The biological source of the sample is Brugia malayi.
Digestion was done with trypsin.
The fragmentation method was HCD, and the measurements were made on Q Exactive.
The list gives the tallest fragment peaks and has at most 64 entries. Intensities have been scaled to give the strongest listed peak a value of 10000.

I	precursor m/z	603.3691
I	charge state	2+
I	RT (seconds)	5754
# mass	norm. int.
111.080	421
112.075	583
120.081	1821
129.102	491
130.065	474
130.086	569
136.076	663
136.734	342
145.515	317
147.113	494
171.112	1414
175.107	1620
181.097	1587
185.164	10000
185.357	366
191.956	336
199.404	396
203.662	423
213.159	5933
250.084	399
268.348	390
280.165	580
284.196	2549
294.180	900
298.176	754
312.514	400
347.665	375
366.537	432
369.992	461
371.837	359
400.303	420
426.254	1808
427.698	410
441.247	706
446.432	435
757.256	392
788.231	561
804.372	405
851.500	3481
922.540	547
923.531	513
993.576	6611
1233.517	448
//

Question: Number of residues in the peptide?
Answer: It has 11 residues.

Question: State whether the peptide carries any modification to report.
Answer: No modifications to list.

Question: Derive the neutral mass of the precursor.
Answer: It is 1204.724 Da, since (m/z − 1.00728) × 2 gives that value.

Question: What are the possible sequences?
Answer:
- IVAAPTVLFFK | 99%

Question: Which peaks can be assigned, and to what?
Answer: 120.081 Imm-F, 129.102 y1-H2O, 130.086 y1-NH3, 147.113 y1, 171.112 internal VA, 185.164 a2, 213.159 b2, 280.165 internal PTV-H2O, 284.196 b3, 294.180 y2, 298.176 internal PTV, 426.254 y7^2, 441.247 y3, 851.500 y7, 922.540 y8, 993.576 y9